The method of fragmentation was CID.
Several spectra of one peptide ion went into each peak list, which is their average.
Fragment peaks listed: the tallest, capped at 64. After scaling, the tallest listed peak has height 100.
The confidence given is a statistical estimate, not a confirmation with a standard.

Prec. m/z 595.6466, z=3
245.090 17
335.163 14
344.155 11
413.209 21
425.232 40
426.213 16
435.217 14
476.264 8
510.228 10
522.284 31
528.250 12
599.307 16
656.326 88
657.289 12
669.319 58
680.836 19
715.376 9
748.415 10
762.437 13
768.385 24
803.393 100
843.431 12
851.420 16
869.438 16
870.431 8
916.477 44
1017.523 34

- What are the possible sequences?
  1. PLVDPM(ox)VTLFGSVHEK | very high

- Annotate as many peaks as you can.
  413.209 y3 | 599.307 y5 | 656.326 y6 | 803.393 y7 | 916.477 y8 | 1017.523 y9 | 680.836 y12 2+ | 425.232 b4 | 522.284 b5 | 669.319 b6 | 768.385 b7 | 869.438 b8 | 851.420 b8-H2O | 245.090 int. PM(ox) | 344.155 int. PM(ox)V | 870.431 b8 iso1

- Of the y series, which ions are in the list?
  y3, y5, y6, y7, y8, y9 and y12.

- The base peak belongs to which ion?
  The annotation at m/z 803.393 is y7, which stands for the last 7 residues (FGSVHEK), charge 1+.

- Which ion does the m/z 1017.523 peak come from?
  Ion y9 is the peak at m/z 1017.523: the last 9 residues (TLFGSVHEK), charge 1+.

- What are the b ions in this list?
  b4, b5, b6, b7 and b8.